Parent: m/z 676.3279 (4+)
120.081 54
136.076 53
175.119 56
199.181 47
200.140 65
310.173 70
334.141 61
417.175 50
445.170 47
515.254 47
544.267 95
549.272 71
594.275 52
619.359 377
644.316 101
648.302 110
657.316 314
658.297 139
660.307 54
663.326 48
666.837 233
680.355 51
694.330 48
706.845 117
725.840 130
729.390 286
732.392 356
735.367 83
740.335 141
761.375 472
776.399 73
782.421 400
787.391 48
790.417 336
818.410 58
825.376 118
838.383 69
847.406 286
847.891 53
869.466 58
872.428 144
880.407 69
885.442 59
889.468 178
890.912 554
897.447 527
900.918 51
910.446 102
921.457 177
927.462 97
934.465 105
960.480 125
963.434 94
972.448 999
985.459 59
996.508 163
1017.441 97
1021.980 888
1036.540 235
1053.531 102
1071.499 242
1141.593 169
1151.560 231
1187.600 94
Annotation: y(1) +R = 175.119; y(8) = 927.462; y(12)(2+) = 657.316; y(14)(2+) +AH = 761.375; y(16)(2+) +GD = 847.406; y(17)(2+) +S = 890.912; y(17)(3+) = 594.275; y(19)(2+) +VY = 1021.980; y(20)(2+) +V = 1071.499; y(22)(3+) +AF = 787.391; b(19)(2+) = 972.448; y(5)-18 = 644.316; y(8)-17 = 910.446; y(10)-18 = 1151.560; y(16)-18(2+) = 838.383; y(18)-18(2+) = 963.434; a(2) = 200.140; int DAF = 334.141; immonium F = 120.081; immonium Y = 136.076
Best match: NLDAFVVYSGDAHGSEIPAPSDERR
Match confidence: very likely
PTMs: none
Precursor error: +3.4 ppm
Intensity explained: 44%
Cleavages seen: 10 of 24
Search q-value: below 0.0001
Order not shown by the fragments: N1-D3, A4-F5, V7-Y8, G10-D11, A12-H13, G14-I17, P18-A19, P20-R24
Another precursor seems to contribute: IC(cam)YEAETC(cam)VDYPALYR (3+, m/z 674.97): y(5) = 619.359; y(6) = 782.421; y(7) = 897.447; y(8) = 996.508

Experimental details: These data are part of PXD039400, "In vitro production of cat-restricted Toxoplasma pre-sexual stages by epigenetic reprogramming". The study's record names Homo sapiens and Toxoplasma gondii RH. Experimental condition: strain: RH AP2XII-1 mAID / AP2XI-2 mAID; material: infected human foreskin fibroblast cells; genotype: AP2XII-1 and AP2XI-2 conditional double knockdown (auxin-inducible degron); treatment: indole-3-acetic acid (AP2 depletion); time: 48 h; medium: DMEM with 10% fetal bovine serum. Protein cleavage by trypsin. The data come from Q Exactive HF.